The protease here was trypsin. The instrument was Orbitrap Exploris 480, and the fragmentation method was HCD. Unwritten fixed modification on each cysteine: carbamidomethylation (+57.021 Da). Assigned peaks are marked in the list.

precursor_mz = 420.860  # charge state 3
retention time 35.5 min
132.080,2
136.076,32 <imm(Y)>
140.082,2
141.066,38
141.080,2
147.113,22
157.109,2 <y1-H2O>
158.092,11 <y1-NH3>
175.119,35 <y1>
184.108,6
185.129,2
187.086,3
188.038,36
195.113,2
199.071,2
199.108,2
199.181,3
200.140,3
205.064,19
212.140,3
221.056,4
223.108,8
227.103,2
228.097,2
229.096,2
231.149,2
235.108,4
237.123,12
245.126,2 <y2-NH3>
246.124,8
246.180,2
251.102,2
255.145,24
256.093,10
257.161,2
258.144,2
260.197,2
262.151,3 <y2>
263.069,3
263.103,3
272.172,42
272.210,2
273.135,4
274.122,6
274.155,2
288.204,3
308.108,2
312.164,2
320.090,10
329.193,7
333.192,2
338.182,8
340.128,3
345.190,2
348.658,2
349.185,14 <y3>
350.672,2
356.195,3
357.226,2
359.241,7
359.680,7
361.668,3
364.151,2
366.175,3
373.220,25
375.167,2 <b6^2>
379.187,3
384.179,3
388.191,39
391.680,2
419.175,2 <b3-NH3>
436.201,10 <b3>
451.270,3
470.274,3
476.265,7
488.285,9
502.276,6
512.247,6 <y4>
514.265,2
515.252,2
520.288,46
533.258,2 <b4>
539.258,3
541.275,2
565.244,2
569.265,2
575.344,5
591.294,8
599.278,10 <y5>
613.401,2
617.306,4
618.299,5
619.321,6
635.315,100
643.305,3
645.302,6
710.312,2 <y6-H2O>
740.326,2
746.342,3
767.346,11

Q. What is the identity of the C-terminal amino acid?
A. That is arginine (R).

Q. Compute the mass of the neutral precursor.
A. 1259.558 Da, calculated as (m/z − 1.00728) × 3.

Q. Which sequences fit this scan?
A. KCFPESYSSR
Confidence: 0.99

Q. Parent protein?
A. Bleomycin hydrolase (A0A8R2M3A8), residues 184 to 193; number of other genes with the same peptide: 2.

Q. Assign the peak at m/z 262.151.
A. The ion at m/z 262.151 is y2, corresponding to the last 2 residues (SR), charge 1+.